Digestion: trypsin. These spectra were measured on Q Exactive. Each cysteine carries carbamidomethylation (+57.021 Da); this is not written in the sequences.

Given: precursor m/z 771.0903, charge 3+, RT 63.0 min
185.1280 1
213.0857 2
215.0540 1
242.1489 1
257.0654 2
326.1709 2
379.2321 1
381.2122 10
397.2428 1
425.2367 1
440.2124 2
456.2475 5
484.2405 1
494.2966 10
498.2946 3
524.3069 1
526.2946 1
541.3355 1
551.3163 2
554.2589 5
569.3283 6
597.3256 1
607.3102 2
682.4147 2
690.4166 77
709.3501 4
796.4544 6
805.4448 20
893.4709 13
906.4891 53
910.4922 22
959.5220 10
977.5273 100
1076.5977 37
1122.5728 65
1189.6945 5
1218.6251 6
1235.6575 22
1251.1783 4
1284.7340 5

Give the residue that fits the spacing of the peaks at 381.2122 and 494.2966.
Subtraction gives 113.0844, which matches the residue mass of leucine or isoleucine (L/I) (113.0841).

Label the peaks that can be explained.
381.2122 (y3+ +SFK), 494.2966 (y4+ +I), 690.4166 (y6+ +PV), 805.4448 (y7+ +D), 906.4891 (y8+ +T), 977.5273 (y9+ +A), 1076.5977 (y10+ +V), 185.1280 (b2+ +AI), 242.1489 (b3+ +G), 456.2475 (b5+ +VD), 569.3283 (b6+ +L), 682.4147 (b7+ +L), 796.4544 (b8+ +N), 910.4922 (b9+ +N), 1122.5728 (b11+ +PD), 1235.6575 (b12+ +L), 959.5220 (y9-H2O+), 551.3163 (b6-H2O+), 893.4709 (b9-NH3+), 1218.6251 (b12-NH3+), 541.3355 (a6+), 213.0857 (PD internal), 326.1709 (PDL internal), 397.2428 (PVIS internal), 425.2367 (PDLV internal), 440.2124 (NPDL internal), 597.3256 (PDLVAT internal)

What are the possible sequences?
{"AIGVDLLNNPDLVATDPVISFK": "secure"}

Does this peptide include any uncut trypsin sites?
It has none.

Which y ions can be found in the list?
y3, y4, y6, y7, y8, y9 and y10.